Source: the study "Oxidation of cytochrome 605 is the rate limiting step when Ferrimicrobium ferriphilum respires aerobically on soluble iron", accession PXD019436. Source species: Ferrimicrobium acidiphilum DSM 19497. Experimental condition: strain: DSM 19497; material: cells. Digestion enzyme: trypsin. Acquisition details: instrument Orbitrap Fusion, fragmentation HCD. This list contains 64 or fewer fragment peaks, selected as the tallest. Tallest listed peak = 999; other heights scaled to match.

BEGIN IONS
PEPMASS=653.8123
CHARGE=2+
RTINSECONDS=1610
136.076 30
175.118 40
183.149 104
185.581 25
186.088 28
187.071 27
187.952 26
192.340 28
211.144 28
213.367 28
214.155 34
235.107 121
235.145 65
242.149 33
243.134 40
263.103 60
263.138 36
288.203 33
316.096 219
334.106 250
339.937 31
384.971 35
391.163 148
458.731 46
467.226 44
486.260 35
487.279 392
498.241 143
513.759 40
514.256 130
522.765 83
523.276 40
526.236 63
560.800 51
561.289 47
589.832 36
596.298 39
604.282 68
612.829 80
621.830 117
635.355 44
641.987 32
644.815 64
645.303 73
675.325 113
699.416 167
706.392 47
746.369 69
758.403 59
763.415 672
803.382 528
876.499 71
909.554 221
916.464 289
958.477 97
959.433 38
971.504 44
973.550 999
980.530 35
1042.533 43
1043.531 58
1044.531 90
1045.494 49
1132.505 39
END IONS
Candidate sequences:
1) DFQLGAAHYER (99%)
PTMs: none
Chemical formula: C58H83N17O18
Mass error: -0.1 ppm
Explained intensity: 31%
From protein: 3-isopropylmalate dehydrogenase (leuB, A0A0D8FWL2)
Taxon: Ferrimicrobium acidiphilum
Peptide ends: one end was not made by the enzyme
Order not shown by the fragments: Y9-E10
Fragment matches: 136.076: immonium Y, 175.118: y1, 235.107: a2, 242.149: int. LGA, 263.103: b2, 391.163: b3, 458.731: y8²⁺, 467.226: y3, 513.759: y9-H2O²⁺, 514.256: y9-NH3²⁺, 522.765: y9²⁺, 596.298: y10²⁺, 604.282: y4, 644.815: precursor-H2O²⁺, 645.303: precursor-NH3²⁺, 675.325: y5, 746.369: y6, 803.382: y7, 916.464: y8, 1044.531: y9, 1132.505: b10